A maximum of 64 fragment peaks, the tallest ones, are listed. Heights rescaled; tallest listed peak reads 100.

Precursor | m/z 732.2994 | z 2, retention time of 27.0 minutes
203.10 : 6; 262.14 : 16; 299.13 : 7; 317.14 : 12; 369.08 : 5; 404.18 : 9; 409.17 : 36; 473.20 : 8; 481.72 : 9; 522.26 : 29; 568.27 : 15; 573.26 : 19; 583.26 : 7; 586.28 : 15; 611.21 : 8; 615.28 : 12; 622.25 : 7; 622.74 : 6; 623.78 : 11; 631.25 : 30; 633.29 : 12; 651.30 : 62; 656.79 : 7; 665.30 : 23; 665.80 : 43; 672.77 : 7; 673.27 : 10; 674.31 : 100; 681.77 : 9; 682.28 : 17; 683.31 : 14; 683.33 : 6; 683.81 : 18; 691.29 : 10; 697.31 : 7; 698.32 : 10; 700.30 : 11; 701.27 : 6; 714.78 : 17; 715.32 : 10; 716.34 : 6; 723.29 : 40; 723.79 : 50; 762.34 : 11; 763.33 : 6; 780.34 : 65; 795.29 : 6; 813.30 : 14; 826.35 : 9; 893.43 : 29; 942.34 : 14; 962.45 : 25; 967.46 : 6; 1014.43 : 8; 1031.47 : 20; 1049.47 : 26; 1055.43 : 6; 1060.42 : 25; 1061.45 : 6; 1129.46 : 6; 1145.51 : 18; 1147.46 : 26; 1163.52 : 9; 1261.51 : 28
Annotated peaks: y2 262.14; y3 409.17; y4 522.26; y5 651.30; y6 780.34; y7 893.43; y8 1060.42; y9 1147.46; y10 1261.51; y10++ 631.25; y11++ 681.77; b3 317.14; b4 404.18; b7 813.30; b8 942.34; b9 1055.43; y5-H2O 633.29; y6-CH4SO 716.34; y6-H2O 762.34; y6-NH3 763.33; y8-H3PO4 962.45; y8-H3PO4++ 481.72; y9-H3PO4 1049.47; y9-H2O 1129.46; y10-H3PO4 1163.52; y10-H2O++ 622.25; y10-NH3++ 622.74; y11-H2O++ 672.77; y11-NH3++ 673.27; b3-H2O 299.13; b5-H3PO4 473.20; b6-H3PO4 586.28; b7-H3PO4 715.32; b7-H2O 795.29; p-H3PO4++ 683.31; p-CH4SO++ 700.30; p-H2O++ 723.29; p-NH3++ 723.79; p-H3PO4++ isotope 683.81
Match: TTNSS(ph)LEEIM(ox)DK, probability 99%
Modified residues: phosphorylation on S5 and oxidation on M10; Molecular formula: C55H95N14O28PS; Monoisotopic mass: 1462.5899 Da; Bonds covered: 10 of 11; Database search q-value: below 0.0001; Precursor neutral mass: 1462.584 Da

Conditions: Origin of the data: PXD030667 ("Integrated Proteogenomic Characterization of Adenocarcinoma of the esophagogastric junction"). Organism: Homo sapiens. The sample was digested using trypsin. For these measurements the instrument was autoflex.